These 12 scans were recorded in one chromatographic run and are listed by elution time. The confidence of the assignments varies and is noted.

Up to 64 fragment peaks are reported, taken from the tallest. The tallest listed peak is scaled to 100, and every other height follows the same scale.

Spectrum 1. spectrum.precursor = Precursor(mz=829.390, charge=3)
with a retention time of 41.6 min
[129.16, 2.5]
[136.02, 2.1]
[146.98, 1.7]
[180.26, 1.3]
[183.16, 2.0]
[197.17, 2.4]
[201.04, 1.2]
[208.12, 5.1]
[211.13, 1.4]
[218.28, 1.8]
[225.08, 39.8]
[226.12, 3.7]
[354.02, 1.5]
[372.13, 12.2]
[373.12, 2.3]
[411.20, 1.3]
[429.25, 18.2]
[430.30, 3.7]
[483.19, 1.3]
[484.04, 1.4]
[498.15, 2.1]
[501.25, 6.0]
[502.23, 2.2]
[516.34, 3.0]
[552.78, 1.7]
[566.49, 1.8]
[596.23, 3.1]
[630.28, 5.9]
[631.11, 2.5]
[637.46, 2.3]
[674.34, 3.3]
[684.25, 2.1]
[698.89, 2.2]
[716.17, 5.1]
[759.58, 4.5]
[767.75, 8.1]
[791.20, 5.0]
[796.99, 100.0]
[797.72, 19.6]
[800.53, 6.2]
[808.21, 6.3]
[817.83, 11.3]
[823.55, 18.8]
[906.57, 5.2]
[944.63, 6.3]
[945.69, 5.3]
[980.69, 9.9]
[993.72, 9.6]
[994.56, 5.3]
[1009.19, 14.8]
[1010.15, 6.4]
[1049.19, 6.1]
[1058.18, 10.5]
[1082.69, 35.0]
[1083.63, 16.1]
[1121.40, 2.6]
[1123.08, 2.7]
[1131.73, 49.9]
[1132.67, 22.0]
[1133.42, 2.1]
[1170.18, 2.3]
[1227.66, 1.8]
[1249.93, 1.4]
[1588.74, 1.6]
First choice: SHFESSTVRVESTSVGSIS(ph)PGGAK (fairly confident)
Share of listed intensity explained: 75%; Neutral mass: 2485.148 Da
Peak identities: 429.25 [y5], 596.23 [y6 +S(ph)], 1227.66 [y13], 906.57 [y18^2], 993.72 [y20^2 +SS], 1058.18 [y21^2 +E], 1131.73 [y22^2 +F], 800.53 [y23^3 +H], 225.08 [b2 +SH], 372.13 [b3 +F], 501.25 [b4 +E], 516.34 [b9^2], 767.75 [b14^2], 817.83 [b15^2 +V], 498.15 [y6-H3PO4], 944.63 [y20-H3PO4^2], 1009.19 [y21-H3PO4^2], 1049.19 [y21-H2O^2], 1082.69 [y22-H3PO4^2], 980.69 [b19-H3PO4^2], 1121.40 [b23-H3PO4^2], 197.17 [a2], 797.72 [y16-H2O^2 or y16-NH3^2], 796.99 [precursor-H3PO4^3], 823.55 [precursor-H2O^3], 373.12 [b3 isotope], 430.30 [y5 isotope], 502.23 [b4 isotope]

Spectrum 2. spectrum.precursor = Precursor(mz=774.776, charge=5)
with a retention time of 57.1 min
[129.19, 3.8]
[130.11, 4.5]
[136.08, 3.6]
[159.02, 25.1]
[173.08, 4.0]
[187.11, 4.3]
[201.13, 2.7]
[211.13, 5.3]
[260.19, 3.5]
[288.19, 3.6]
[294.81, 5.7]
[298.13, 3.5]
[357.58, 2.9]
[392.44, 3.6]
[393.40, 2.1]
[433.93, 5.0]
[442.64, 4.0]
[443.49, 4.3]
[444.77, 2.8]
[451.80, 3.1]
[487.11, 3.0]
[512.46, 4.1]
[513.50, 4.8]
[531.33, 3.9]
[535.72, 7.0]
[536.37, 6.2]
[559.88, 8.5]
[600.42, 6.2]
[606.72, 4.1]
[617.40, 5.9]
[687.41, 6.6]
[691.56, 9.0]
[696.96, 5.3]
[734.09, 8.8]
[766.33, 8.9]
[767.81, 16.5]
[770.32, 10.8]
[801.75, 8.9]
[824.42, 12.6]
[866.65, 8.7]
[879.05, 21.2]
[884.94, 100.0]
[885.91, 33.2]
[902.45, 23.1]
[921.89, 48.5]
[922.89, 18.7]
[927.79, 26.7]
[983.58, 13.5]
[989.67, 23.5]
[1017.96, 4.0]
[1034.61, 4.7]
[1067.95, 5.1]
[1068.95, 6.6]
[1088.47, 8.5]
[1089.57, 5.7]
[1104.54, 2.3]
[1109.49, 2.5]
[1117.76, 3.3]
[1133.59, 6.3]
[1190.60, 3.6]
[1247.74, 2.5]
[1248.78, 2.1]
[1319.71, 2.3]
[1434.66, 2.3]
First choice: TRQTLNSTWQGTDLMHNHVLADDDQSSLDSLGRR as its M+2 isotope (confident)
Share of listed intensity explained: 58%; Neutral mass: 3868.844 Da (M+2 peak)
Peak identities: 294.81 [y5^2], 559.88 [y10^2], 617.40 [y11^2 +D], 767.81 [y14^2 +ADD], 824.42 [y15^2 +L], 1067.95 [y19^2], 1133.59 [y20^2 +M], 1247.74 [y22^2 +DL], 884.94 [y24^3 +GT], 927.79 [y25^3 +Q], 989.67 [y26^3 +W], 487.11 [b4], 600.42 [b5 +L], 902.45 [b8 +NST], 451.80 [b8^2], 1088.47 [b9 +W], 879.05 [y24-H2O^3 or b23^3], 921.89 [y25-H2O^3 or y25-NH3^3], 159.02 [imm W], 1089.57 [b9 isotope]

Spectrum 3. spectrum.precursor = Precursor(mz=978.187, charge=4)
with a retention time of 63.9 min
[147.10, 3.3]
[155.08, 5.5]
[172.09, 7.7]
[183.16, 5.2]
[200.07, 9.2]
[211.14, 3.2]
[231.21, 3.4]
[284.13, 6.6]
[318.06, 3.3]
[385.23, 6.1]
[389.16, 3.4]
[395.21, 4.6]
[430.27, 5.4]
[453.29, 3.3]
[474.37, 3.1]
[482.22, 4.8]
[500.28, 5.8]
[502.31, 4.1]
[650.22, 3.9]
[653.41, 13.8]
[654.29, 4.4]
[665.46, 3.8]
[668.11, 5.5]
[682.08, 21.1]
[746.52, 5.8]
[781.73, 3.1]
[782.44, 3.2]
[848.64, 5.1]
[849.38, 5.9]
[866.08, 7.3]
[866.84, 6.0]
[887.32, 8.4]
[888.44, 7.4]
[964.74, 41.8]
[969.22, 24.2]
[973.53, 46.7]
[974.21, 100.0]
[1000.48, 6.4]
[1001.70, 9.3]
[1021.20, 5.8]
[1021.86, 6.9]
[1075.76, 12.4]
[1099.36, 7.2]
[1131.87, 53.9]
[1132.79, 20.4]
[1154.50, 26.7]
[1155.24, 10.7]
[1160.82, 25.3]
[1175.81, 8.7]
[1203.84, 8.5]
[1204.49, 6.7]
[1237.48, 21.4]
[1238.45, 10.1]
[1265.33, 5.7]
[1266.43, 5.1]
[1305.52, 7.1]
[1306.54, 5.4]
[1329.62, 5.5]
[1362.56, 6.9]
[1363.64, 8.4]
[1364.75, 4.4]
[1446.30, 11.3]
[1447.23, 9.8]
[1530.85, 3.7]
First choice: QATESPAYGIPLKDGSEQTDEEAEGPFSDDEMVTHK as its M+1 isotope (fairly confident)
Share of listed intensity explained: 61%; Neutral mass: 3908.719 Da (M+1 peak)
Peak identities: 147.10 [y1 +K], 385.23 [y3 +TH], 974.21 [y8], 1305.52 [y11 +PFS], 653.41 [y11^2], 1362.56 [y12 +G], 682.08 [y12^2], 746.52 [y13^2 +E], 1446.30 [y26^2], 964.74 [y26^3], 1075.76 [y29^3 +YGI], 1099.36 [y30^3 +A], 1131.87 [y31^3 +P], 1160.82 [y32^3 +S], 1203.84 [y33^3 +E], 1237.48 [y34^3 +T], 200.07 [b2 +QA], 183.16 [b2-NH3], 500.28 [b5-NH3], 887.32 [b9-H2O], 1000.48 [b10-H2O], 172.09 [a2], 973.53 [precursor-H2O^4], 1306.54 [y11 isotope]

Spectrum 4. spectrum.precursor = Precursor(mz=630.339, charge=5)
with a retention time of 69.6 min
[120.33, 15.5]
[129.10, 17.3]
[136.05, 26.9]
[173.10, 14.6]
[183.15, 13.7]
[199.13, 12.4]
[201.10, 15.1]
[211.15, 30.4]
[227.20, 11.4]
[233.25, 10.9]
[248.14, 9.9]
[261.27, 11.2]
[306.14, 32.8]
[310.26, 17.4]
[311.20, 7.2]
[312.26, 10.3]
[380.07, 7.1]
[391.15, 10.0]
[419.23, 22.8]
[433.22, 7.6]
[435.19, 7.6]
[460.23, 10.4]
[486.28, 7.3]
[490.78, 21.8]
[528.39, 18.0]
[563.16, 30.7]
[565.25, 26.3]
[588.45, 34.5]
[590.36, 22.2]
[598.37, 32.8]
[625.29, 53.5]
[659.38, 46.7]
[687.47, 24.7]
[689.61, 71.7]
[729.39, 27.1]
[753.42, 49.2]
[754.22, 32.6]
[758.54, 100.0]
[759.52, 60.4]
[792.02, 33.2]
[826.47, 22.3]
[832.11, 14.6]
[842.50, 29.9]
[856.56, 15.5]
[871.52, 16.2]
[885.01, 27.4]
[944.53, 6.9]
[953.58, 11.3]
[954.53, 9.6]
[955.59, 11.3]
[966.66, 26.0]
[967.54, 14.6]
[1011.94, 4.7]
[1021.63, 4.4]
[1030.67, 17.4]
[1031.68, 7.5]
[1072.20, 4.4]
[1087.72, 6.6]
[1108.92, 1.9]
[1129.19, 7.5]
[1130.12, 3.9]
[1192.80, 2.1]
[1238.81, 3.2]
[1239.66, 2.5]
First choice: ESRWAKPKELEDLEGYQNTIVAGGLITK as its M+2 isotope (fairly confident)
Share of listed intensity explained: 41%; Neutral mass: 3146.659 Da (M+2 peak)
Peak identities: 248.14 [y2 +TK], 588.45 [y6], 659.38 [y7 +A], 871.52 [y9 +IV], 689.61 [y13^2], 792.02 [b13^2], 856.56 [b14^2 +E], 885.01 [b15^2 +G], 590.36 [b15^3], 1030.67 [b17^2 +YQ], 687.47 [b17^3], 1087.72 [b18^2 +N], 129.10 [y1-H2O], 199.13 [b2-H2O], 1021.63 [b17-H2O^2], 1129.19 [b19-H2O^2], 758.54 [y8 or b6], 955.59 [y10-NH3 or a8], 966.66 [b16^2 or b8-NH3], 136.05 [imm Y]

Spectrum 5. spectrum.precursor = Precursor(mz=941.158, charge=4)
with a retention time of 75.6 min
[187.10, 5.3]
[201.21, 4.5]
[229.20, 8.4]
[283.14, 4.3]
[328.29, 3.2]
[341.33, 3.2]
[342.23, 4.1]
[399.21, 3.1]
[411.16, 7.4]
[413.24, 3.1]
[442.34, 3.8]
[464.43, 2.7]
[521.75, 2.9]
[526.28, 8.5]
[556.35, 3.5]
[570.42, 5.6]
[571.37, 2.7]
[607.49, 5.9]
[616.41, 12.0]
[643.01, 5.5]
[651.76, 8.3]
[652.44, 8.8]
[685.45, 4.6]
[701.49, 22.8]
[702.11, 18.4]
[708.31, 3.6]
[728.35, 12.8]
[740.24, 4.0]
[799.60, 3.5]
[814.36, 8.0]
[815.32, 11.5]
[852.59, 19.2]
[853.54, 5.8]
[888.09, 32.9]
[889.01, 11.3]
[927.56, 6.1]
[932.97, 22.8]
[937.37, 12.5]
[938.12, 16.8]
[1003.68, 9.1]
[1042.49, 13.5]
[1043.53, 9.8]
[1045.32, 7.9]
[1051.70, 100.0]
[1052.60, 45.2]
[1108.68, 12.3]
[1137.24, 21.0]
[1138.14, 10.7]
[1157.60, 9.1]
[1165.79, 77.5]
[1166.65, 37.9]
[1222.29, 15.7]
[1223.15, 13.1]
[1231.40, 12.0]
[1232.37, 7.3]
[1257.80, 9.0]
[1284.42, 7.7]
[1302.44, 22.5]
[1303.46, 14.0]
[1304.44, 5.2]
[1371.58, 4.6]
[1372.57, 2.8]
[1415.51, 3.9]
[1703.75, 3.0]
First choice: GPQQDSDSDDGEALGGNPM(ox)VAGFQDDVDIEDQTHGK as its M+1 isotope (fairly confident)
Share of listed intensity explained: 35%; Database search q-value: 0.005; Neutral mass: 3760.603 Da (M+1 peak)
Peak identities: 341.33 [y3 +HGK], 442.34 [y4 +T], 570.42 [y5 +Q], 685.45 [y6 +D], 814.36 [y7 +E], 927.56 [y8 +I], 464.43 [y8^2], 1042.49 [y9 +D], 521.75 [y9^2], 1371.58 [y12 +DDV], 1703.75 [y15 +GFQ], 852.59 [y15^2], 888.09 [y16^2 +A], 937.37 [y17^2 +V], 283.14 [b3 +GPQ], 411.16 [b4 +Q], 526.28 [b5 +D], 728.35 [b7 +SD], 815.32 [b8 +S], 1045.32 [b10 +DD], 1231.40 [b12 +GE], 616.41 [b12^2], 1302.44 [b13 +A], 651.76 [b13^2], 1415.51 [b14 +L], 708.31 [b14^2], 187.10 [y2-NH3], 1284.42 [b13-H2O], 1043.53 [y9 isotope], 1232.37 [b12 isotope], 1303.46 [b13 isotope], 1372.57 [y12 isotope]

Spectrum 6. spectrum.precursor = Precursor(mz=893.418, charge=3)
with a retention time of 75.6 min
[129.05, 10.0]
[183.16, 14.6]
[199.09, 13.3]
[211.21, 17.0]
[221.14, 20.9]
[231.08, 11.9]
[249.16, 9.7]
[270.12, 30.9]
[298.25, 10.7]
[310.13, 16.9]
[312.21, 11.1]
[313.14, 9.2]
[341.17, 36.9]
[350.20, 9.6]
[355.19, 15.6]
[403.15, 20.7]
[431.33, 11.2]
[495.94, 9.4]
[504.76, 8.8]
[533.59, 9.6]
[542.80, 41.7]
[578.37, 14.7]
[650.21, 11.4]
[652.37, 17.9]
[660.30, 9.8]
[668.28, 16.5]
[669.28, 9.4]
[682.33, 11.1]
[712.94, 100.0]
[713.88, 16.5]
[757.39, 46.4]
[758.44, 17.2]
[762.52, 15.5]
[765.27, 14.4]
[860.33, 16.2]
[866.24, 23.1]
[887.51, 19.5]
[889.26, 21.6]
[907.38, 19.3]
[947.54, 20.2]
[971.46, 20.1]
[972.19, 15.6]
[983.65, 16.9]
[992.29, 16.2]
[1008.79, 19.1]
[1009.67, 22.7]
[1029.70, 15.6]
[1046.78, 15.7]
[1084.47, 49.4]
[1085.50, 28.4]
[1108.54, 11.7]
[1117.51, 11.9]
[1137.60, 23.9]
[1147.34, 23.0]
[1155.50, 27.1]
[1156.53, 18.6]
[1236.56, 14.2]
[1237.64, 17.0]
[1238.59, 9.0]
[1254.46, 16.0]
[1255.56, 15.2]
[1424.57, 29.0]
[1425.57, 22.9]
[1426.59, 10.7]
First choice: TFTVTEM(ox)VTEVPGDAPTEPEKPEAS (fairly confident)
Share of listed intensity explained: 45%; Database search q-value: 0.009; Neutral mass: 2677.232 Da; Specificity: one end was not made by the enzyme
Peak identities: 403.15 [y4], 660.30 [y6 +EK], 757.39 [y7 +P], 1084.47 [y10 +PTE], 542.80 [y10^2], 1424.57 [y14], 712.94 [y14^2], 249.16 [b2 +TF], 350.20 [b3 +T], 1254.46 [b11], 231.08 [b2-H2O], 907.38 [b8-H2O], 1236.56 [b11-H2O], 221.14 [a2], 578.37 [y11^2 or b10^2], 762.52 [y15^2 or b14^2], 1155.50 [y11 or b10], 887.51 [precursor-H2O^3], 758.44 [y7 isotope], 1085.50 [y10 isotope], 1255.56 [b11 isotope], 1425.57 [y14 isotope]

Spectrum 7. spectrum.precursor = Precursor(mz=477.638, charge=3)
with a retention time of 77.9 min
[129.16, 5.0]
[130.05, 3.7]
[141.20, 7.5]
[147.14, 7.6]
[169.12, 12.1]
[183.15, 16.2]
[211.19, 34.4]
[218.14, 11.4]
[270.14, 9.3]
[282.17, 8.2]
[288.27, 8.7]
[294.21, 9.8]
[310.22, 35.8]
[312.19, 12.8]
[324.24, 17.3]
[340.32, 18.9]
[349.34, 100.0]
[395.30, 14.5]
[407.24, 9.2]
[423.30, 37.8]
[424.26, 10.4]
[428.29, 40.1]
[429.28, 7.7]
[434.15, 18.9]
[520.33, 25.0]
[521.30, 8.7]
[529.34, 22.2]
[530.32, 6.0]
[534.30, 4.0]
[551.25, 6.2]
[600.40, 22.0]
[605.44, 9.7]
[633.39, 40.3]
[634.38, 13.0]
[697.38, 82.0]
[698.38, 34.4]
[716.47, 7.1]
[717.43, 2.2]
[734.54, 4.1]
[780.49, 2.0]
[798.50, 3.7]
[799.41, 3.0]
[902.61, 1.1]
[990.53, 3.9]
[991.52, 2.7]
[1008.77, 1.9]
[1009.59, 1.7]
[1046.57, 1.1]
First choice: IPLVPLTPATPIAK (confident)
Share of listed intensity explained: 81%; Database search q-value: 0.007; Neutral mass: 1429.892 Da; Specificity: one end was not made by the enzyme
Peak identities: 147.14 [y1 +K], 218.14 [y2 +A], 428.29 [y4 +PI], 529.34 [y5 +T], 600.40 [y6 +A], 697.38 [y7 +P], 349.34 [y7^2], 798.50 [y8 +T], 211.19 [b2 +IP], 324.24 [b3 +L], 423.30 [b4 +V], 520.33 [b5 +P], 633.39 [b6 +L], 734.54 [b7 +T], 902.61 [b9 +PA], 129.16 [y1-H2O], 340.32 [y7-H2O^2], 780.49 [y8-H2O], 990.53 [y10-H2O], 716.47 [b7-H2O], 407.24 [b8-H2O^2], 183.15 [a2], 395.30 [a4], 605.44 [a6], 424.26 [b4 isotope], 429.28 [y4 isotope], 521.30 [b5 isotope], 530.32 [y5 isotope], 634.38 [b6 isotope], 698.38 [y7 isotope], 717.43 [b7-H2O isotope], 991.52 [y10-H2O isotope]

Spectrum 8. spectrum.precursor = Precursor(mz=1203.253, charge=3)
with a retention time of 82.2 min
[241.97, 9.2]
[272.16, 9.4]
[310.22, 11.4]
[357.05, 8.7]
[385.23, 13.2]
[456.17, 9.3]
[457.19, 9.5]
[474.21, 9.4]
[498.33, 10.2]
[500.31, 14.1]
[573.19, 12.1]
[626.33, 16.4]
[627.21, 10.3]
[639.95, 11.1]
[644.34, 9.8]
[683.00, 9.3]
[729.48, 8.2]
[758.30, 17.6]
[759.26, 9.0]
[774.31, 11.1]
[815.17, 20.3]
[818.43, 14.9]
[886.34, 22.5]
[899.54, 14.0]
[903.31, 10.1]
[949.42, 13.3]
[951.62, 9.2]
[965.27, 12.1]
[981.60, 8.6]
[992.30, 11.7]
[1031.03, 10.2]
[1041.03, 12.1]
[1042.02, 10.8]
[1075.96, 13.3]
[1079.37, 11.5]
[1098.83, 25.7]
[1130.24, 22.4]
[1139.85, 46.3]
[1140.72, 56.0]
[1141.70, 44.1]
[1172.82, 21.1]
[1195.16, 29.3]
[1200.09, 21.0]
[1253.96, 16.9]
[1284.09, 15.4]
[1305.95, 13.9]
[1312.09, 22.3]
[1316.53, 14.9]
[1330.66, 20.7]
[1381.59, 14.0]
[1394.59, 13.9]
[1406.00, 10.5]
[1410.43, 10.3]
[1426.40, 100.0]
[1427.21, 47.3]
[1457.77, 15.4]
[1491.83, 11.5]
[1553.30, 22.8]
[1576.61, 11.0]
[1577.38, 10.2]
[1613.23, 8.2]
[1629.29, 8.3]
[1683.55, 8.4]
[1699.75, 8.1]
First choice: no reliable match
Neutral mass: 3606.737 Da

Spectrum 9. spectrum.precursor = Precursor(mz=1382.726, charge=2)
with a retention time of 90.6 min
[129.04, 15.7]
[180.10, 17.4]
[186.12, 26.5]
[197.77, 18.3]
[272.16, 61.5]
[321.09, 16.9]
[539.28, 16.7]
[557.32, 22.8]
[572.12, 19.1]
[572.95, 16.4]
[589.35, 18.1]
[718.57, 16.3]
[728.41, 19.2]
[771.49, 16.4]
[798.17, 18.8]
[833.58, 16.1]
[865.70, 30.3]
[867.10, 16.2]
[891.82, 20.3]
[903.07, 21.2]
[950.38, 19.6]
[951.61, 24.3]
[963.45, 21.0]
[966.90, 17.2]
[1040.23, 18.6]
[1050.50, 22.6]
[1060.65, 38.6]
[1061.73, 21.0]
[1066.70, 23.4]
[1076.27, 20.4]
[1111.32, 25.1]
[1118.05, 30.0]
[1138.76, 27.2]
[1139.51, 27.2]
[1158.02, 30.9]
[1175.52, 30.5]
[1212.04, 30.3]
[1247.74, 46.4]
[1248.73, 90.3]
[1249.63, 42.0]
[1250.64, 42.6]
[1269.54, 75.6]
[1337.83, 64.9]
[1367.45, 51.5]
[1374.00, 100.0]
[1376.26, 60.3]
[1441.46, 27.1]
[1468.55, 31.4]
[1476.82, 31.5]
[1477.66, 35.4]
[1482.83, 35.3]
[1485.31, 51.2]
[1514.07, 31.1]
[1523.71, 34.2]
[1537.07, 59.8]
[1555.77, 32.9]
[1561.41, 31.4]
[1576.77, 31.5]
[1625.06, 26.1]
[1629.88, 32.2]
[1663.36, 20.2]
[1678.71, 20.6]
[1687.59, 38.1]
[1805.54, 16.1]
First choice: LLDFGSLSNLQVTQPTVGMN(deam)FKTPR (leaning) / LLDFGSLSNLQVTQ(deam)PTVGMNFKTPR (doubtful)
Neutral mass: 2763.437 Da
Peak identities, taking the likeliest candidate: 272.16 [y2 +PR], 951.61 [y8], 1050.50 [y9 +V], 1248.73 [y11 +PT], 1477.66 [y13 +TQ], 1576.77 [y14 +V], 966.90 [y17^2 +NLQ], 1066.70 [y19^2 +LS], 1138.76 [y21^2 +GS], 1212.04 [y22^2 +F], 833.58 [b8], 1060.65 [b10 +NL], 728.41 [b7-H2O], 718.57 [a7], 1269.54 [y23^2 or b12-H2O], 1374.00 [precursor-H2O^2], 1061.73 [b10 isotope], 1249.63 [y11 isotope]

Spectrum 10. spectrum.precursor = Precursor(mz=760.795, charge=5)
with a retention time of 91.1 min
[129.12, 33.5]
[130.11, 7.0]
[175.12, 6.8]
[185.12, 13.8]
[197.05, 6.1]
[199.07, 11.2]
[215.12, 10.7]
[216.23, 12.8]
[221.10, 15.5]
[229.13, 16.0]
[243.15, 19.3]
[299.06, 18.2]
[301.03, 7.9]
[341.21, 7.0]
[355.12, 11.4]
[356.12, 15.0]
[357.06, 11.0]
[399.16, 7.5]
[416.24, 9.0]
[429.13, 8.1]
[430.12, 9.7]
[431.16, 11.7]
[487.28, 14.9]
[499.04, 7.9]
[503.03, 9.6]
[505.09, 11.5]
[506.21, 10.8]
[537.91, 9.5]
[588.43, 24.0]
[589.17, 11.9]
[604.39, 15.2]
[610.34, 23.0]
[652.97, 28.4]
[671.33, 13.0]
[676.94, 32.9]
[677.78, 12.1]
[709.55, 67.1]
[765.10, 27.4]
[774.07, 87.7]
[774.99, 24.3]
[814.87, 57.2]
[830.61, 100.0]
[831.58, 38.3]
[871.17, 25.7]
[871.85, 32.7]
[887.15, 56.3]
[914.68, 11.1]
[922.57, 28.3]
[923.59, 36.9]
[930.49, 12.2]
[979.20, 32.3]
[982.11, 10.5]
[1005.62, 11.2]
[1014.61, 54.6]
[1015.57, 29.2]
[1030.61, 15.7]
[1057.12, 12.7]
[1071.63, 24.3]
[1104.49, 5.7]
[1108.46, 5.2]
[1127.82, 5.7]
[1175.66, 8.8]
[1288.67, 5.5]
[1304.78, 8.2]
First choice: IVKPN(deam)GEKPDEFESGISQALLELEMNSDLKAQLR (tentative) / IVKPNGEKPDEFESGISQ(deam)ALLELEMNSDLKAQLR (doubtful)
Neutral mass: 3798.939 Da
Peak identities, taking the likeliest candidate: 175.12 [y1 +R], 416.24 [y3 +QL], 487.28 [y4 +A], 930.49 [y8], 1175.66 [y10 +MN], 588.43 [y10^2], 1304.78 [y11 +E], 709.55 [y12^2 +L], 774.07 [y13^2 +E], 830.61 [y14^2 +L], 887.15 [y15^2 +L], 922.57 [y16^2 +A], 341.21 [b3 +IVK], 610.34 [b6 +PN(deam)G], 814.87 [b15^2], 871.85 [b16^2 +I], 979.20 [b18^2 +SQ], 1014.61 [b19^2 +A], 676.94 [b19^3], 1127.82 [b21^2 +LL], 399.16 [y3-NH3], 1005.62 [b19-H2O^2], 185.12 [a2], 652.97 [y11^2 or b18^3]

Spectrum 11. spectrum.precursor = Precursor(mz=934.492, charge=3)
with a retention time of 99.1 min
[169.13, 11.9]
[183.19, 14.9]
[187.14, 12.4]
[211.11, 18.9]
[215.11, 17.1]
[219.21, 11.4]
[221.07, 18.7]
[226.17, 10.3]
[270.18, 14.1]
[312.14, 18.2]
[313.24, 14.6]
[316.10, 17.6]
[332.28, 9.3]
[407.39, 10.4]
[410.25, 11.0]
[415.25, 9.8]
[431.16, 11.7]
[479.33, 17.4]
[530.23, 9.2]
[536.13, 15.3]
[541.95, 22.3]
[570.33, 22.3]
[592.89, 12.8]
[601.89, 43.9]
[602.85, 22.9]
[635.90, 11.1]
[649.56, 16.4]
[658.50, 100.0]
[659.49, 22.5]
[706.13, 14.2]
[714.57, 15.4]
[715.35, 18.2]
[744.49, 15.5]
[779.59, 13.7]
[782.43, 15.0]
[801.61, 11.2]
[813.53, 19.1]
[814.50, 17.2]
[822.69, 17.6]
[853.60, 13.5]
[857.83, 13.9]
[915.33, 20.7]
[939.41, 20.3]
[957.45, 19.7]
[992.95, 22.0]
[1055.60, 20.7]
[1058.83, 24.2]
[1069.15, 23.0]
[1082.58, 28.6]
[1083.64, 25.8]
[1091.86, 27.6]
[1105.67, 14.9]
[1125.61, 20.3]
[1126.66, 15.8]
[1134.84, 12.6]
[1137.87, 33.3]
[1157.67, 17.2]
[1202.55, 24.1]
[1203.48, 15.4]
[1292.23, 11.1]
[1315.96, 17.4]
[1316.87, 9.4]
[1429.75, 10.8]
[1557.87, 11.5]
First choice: RLSNVSSSGSINLLESPQLATLAEDVT (fairly confident)
Share of listed intensity explained: 37%; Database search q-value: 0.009; Neutral mass: 2800.454 Da; Specificity: one end was not made by the enzyme
Peak identities: 219.21 [y2 +VT], 1157.67 [y11], 270.18 [b2 +RL], 570.33 [b5 +SNV], 744.49 [b7 +SS], 1202.55 [b12], 601.89 [b12^2], 658.50 [b13^2 +L], 715.35 [b14^2 +L], 1557.87 [b15 +E], 779.59 [b15^2], 1134.84 [b22^2], 1292.23 [b25^2 +AED], 316.10 [y3-H2O], 957.45 [b10-H2O], 649.56 [b13-H2O^2], 706.13 [b14-H2O^2], 1069.15 [b21-H2O^2], 1125.61 [b22-H2O^2], 1203.48 [b12 isotope]

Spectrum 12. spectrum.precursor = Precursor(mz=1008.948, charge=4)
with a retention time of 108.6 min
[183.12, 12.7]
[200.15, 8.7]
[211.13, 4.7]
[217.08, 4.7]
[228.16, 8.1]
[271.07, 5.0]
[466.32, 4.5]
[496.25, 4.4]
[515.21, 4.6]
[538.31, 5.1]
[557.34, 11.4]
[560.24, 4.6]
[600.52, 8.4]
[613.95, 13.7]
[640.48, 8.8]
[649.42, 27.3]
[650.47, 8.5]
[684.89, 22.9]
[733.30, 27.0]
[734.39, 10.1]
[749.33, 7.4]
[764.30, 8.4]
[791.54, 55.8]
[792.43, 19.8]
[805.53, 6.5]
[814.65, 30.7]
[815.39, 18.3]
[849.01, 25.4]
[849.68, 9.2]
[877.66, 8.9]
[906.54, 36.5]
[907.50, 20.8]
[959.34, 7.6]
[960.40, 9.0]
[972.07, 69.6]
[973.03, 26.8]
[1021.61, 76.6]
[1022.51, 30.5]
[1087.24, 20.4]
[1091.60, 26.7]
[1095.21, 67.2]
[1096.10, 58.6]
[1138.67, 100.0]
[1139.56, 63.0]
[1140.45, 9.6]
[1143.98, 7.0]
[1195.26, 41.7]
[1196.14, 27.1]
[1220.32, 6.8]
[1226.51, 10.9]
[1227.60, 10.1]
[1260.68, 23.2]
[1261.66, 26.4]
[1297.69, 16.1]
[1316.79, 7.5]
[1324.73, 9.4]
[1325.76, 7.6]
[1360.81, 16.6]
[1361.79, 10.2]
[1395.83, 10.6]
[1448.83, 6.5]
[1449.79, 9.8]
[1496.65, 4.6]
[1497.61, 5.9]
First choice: QVSSESDPEGPIAAQM(ox)LSFVMDDPDFESDESDTQRR as its M+1 isotope (fairly confident)
Share of listed intensity explained: 50%; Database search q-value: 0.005; Neutral mass: 4031.763 Da (M+1 peak)
Peak identities: 560.24 [y4], 791.54 [y13^2], 849.01 [y14^2 +D], 906.54 [y15^2 +D], 972.07 [y16^2 +M], 1021.61 [y17^2 +V], 1095.21 [y18^2 +F], 1138.67 [y19^2 +S], 1195.26 [y20^2 +L], 228.16 [b2 +QV], 733.30 [b7], 959.34 [b9 +PE], 557.34 [b11^2 +GP], 1226.51 [b12 +I], 613.95 [b12^2], 1297.69 [b13 +A], 649.42 [b13^2], 1496.65 [b15 +AQ], 211.13 [b2-NH3], 200.15 [a2], 734.39 [b7 isotope], 1227.60 [b12 isotope]

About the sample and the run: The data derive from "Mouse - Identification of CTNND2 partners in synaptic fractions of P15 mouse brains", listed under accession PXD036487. The material is from Mus musculus. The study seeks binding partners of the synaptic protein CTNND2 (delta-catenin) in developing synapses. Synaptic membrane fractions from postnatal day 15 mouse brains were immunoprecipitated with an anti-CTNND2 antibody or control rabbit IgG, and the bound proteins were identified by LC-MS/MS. Conditions of this sample: strain: Swiss; material: brain synaptic membrane fraction; time: postnatal day 15. Digestion enzyme: trypsin. Fragmentation: HCD; instrument: Orbitrap Fusion. Fragment tolerance: 0.5 m/z.